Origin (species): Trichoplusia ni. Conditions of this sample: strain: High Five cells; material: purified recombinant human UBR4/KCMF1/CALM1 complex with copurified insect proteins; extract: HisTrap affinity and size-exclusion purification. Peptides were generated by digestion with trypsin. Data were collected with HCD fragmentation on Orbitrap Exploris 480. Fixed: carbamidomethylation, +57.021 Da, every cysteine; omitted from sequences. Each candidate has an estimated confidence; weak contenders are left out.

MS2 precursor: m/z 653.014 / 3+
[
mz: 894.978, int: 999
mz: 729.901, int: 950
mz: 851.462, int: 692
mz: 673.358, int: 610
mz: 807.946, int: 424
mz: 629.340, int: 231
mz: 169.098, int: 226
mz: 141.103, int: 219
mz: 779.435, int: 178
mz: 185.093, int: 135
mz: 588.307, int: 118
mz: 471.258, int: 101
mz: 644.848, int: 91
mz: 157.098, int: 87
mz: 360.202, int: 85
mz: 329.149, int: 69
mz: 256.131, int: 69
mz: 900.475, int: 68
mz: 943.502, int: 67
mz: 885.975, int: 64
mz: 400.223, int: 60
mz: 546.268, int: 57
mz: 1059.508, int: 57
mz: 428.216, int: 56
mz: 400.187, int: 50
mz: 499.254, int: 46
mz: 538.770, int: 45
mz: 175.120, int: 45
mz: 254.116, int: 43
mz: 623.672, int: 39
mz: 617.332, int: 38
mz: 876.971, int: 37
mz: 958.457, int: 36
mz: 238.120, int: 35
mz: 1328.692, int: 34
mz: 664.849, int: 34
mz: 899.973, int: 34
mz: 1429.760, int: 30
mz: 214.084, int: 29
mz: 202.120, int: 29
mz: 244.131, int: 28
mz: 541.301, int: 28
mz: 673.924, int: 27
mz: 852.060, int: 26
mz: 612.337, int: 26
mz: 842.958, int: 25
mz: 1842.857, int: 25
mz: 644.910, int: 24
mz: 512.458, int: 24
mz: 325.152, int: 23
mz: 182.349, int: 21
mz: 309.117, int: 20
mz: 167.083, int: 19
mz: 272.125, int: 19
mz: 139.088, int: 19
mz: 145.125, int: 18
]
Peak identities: 175.12 y1; 360.20 y4; 546.27 y6; 538.77 y10++; 588.31 y11++; 644.85 y12++; 673.36 y13++; 729.90 y14++; 779.44 y15++; 807.95 y16++; 851.46 y17++; 894.98 y18++; 943.50 y19++; 629.34 y19+++; 169.10 b2; 256.13 b3; 400.19 b5; 499.25 b6; 612.34 b7; 958.46 y9-NH3; 1059.51 y10-NH3; 1328.69 y13-NH3; 664.85 y13-NH3++; 885.98 y18-H2O++; 238.12 b3-H2O; 325.15 b4-H2O; 141.10 a2; 471.26 a6; 157.10 int GV; 167.08 int PS-H2O; 185.09 int PS; 244.13 int SGV; 254.12 int PSS-H2O; 272.13 int PSS; 329.15 int PSSG; 428.22 int PSSGV; 541.30 int PSSGVL
Leading candidate: APSSGVLGLVTCLRGEAGGR
Chance of being right: 0.99
Chemical formula: C81H141N27O27S | Explained intensity: 91% | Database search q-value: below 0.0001 | Protein: Fatty acid synthase (LOC113498344, A0A7E5W0P0) | Location: 1348-1367 | Observed mass: 1956.020 Da | Order not fixed by the main ion series: T11-R14, G15-E16, A17-G19